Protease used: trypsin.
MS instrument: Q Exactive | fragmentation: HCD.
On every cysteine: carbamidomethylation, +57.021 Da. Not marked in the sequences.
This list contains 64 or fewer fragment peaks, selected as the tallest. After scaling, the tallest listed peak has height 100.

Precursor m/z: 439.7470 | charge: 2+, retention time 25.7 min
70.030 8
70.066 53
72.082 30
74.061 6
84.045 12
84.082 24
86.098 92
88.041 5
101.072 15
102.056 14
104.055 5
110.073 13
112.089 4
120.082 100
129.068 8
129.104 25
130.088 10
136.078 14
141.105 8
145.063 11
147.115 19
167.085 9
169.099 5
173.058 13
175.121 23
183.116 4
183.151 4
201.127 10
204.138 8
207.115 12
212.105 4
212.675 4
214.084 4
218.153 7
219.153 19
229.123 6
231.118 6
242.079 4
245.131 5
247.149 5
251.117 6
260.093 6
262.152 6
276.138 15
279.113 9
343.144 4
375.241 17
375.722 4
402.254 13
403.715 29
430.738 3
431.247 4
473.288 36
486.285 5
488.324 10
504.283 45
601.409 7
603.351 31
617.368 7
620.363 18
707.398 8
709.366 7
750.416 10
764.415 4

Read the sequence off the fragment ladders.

From precursor m/z 439.7470 and charge 2+, the neutral mass comes to 877.479 Da.

The y series is read from the C-terminus and starts from water plus a proton (19.018):
y1 175.121: +156.103 = R
y2 262.152: +87.031 = S
y3 375.241: +113.089 = L/I
y4 504.283: +129.042 = E
y5 603.351: +99.068 = V
y6 750.416: +147.065 = F
The gap from the last y ion to the whole peptide (MH+) is 128.07, which corresponds to possibly Q, or A + G

For the b series, read from the N-terminus and start from a proton (1.007):
b? 129.068: +128.061 = possibly Q, or A + G
b? 276.138: +147.070 = F

The steps fix [128.061 Da]FVELSR, where a mass stands for residues that they leave open. Any L could be I.

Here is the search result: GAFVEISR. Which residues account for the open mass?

The gap of 128.061 is GA, calculated 128.059.
Calculated mass 877.466 Da; observed 877.479 Da.

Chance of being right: 99%
Fragment matches: 72.082 is immonium V, 84.045 is immonium E-H2O, 86.098 is immonium L/I, 101.072 is a2, 102.056 is immonium E, 112.089 is immonium R-NH3, 120.082 is immonium F, 129.068 is b2, 175.121 is y1, 183.116 is int IS-H2O, 201.127 is int IS, 219.153 is int FV-CO, 229.123 is int VE, 245.131 is y2-NH3, 247.149 is int FV, 262.152 is y2, 276.138 is b3, 375.241 is y3, 375.722 is y6(2+), 430.738 is precursor-H2O(2+), 504.283 is y4, 603.351 is y5, 750.416 is y6